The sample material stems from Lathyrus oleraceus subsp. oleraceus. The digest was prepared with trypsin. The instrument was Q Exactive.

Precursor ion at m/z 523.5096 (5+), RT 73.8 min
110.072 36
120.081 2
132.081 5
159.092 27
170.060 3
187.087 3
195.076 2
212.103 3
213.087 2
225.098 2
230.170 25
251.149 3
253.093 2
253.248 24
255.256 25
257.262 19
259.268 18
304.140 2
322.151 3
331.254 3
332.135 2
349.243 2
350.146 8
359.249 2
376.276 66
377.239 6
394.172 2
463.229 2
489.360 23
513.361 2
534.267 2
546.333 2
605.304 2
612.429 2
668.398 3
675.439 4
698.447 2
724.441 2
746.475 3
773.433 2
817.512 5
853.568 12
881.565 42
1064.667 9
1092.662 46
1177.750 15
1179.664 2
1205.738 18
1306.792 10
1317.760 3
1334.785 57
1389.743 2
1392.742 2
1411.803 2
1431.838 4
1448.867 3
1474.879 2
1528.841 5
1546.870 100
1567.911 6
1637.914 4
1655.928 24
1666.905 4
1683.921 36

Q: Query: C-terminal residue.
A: Lysine, i.e. K.

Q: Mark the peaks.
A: y1 +K[TMT6plex] 376.276; y2 +L 489.360; y3 +W 675.439; y4 +A 746.475; y5 +A 817.512; b1 +[TMT6plex]-F 377.239; b3 +FK[TMT6plex] 881.565; b5 +PN 1092.662; b6 +L 1205.738; b7 +E 1334.785; b8 +P 1431.838; b9 +D 1546.870; b10 +H 1683.921; y1-NH3 359.249; b7-NH3 1317.760; b10-NH3 1666.905; a1 349.243; a3 853.568; a5 1064.667; a6 1177.750; a7 1306.792; a10 1655.928; internal PN 212.103; internal PD 213.087; internal DH-CO 225.098; internal HL 251.149; internal DH 253.093; internal PDH 350.146; internal PDHL 463.229; internal PDHLA 534.267; internal PDHLAA 605.304; Imm-H 110.072; Imm-F 120.081; Imm-W 159.092; whole tag 230.170

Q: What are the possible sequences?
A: [TMT6plex]-FFK[TMT6plex]PNLEPDHLAAWLK[TMT6plex] (prob. 0.99)

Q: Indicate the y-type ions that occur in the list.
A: y1, y2, y3, y4 and y5.

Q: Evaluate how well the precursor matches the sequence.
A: The m/z should be 523.5090 in theory, so the error is +1.1 ppm.